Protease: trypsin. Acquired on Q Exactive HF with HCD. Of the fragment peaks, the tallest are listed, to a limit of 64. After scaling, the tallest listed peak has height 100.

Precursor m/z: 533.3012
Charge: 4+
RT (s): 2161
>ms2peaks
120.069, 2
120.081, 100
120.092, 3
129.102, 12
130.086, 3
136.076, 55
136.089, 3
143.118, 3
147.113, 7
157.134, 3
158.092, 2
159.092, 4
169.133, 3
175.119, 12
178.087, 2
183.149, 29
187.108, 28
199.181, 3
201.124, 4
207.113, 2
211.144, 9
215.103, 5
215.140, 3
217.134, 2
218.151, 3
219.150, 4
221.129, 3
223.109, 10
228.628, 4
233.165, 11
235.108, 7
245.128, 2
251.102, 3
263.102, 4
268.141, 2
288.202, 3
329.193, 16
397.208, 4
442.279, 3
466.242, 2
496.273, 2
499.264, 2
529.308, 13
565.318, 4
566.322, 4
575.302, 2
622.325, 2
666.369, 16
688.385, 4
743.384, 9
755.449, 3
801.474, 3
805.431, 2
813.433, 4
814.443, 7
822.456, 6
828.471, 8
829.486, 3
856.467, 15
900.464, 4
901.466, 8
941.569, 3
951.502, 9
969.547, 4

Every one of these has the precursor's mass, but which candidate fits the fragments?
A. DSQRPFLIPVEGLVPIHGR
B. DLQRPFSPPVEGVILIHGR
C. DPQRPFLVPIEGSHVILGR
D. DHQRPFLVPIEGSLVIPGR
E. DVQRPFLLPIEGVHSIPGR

Option E, DVQRPFLLPIEGVHSIPGR. Match counts for b and y ions: 1 for A, 1 for B, 1 for C, 3 for D and 12 for E.

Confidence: very strong
Assigned peaks: 175.12 is y_1, 329.19 is y_3, 442.28 is y_4, 529.31 is y_5, 666.37 is y_6, 822.46 is y_8, 951.50 is y_9, 215.10 is b_2, 499.26 is b_4, 743.38 is b_6, 856.47 is b_7, 969.55 is b_8, 158.09 is y_1-17, 805.43 is y_8-17, 187.11 is a_2, 828.47 is a_7, 183.15 is internal LP-28, 201.12 is internal SI, 211.14 is internal LP, 217.13 is internal PF-28, 245.13 is internal PF, 397.21 is internal PIEG, 120.08 is imm. F